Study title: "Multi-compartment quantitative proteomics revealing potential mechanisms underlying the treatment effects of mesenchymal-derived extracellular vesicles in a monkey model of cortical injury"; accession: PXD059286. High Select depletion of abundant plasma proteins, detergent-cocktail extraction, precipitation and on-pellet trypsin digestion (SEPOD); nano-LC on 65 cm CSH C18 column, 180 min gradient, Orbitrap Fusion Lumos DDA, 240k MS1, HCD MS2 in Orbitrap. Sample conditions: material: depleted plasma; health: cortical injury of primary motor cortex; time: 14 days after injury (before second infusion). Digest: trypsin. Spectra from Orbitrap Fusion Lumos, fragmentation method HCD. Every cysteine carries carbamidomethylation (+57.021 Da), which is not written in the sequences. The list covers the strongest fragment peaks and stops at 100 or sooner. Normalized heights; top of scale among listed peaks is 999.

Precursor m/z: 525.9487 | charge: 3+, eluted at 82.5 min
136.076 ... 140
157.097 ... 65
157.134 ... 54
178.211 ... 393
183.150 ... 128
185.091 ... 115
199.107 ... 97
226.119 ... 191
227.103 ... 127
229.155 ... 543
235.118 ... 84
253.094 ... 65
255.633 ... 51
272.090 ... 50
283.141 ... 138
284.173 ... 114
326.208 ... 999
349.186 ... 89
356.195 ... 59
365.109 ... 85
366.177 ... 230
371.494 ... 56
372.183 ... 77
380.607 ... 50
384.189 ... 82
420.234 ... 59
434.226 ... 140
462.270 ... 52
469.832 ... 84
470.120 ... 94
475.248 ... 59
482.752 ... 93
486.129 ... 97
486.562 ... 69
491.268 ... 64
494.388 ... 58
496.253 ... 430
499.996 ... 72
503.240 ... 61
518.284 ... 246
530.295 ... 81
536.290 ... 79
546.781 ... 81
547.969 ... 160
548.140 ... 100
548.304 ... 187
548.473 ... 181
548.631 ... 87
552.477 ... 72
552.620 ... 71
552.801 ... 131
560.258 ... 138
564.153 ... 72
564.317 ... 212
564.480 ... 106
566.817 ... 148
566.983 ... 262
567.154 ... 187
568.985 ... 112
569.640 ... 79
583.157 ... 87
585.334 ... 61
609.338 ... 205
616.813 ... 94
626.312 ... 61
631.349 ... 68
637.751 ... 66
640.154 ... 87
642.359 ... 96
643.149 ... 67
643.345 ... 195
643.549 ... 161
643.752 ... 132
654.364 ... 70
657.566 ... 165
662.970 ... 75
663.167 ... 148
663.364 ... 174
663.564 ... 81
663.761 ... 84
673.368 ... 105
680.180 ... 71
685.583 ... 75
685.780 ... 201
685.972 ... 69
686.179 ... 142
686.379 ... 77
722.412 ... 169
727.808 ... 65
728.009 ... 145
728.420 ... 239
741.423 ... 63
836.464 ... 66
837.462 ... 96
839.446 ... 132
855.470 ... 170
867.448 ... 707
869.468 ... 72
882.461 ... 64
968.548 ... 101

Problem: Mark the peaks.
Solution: 229.16 y2 +PL, 326.21 y3 +P, 253.09 b2 +DH, 366.18 b3 +L, 503.24 b4 +H, 560.26 b5 +G, 867.45 b8 +PPL, 434.23 b8^2, 482.75 b9^2 +P, 546.78 b10^2 +Q, 616.81 b12-H2O^2, 283.14 internal-PQG, 384.19 internal-PQGT

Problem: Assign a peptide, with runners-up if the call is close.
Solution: DHLHGPPLPQGTPPL (prob. 0.99)